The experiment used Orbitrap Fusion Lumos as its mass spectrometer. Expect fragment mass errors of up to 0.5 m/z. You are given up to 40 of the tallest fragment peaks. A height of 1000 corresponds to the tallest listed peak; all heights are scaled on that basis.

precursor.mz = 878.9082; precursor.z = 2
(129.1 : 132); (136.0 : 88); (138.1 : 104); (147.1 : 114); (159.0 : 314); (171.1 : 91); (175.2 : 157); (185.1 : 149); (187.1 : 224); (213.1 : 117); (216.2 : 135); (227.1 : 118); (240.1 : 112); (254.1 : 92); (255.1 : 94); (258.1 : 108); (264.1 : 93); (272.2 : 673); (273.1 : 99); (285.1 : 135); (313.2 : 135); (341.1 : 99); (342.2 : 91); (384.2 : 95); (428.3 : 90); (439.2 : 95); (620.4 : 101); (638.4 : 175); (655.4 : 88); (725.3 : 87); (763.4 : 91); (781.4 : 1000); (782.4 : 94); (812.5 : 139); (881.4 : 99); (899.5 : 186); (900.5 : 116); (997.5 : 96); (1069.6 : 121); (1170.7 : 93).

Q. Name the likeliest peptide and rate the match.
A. SVSGASTGLSSSPLSS[Phospho]PR (very high)

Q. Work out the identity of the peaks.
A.
159.0 a2
175.2 y1
187.1 b2
254.1 y2-H2O
255.1 y2-NH3
272.2 y2
313.2 b4-H2O
341.1 y3-H3PO4
384.2 b5-H2O
428.3 y4-H3PO4
439.2 y3
638.4 y6-H3PO4
725.3 y7-H3PO4
812.5 y8-H3PO4
899.5 y9-H3PO4
900.5 y9-H3PO4 isotope
997.5 y9
1069.6 y11-H3PO4
1170.7 y12-H3PO4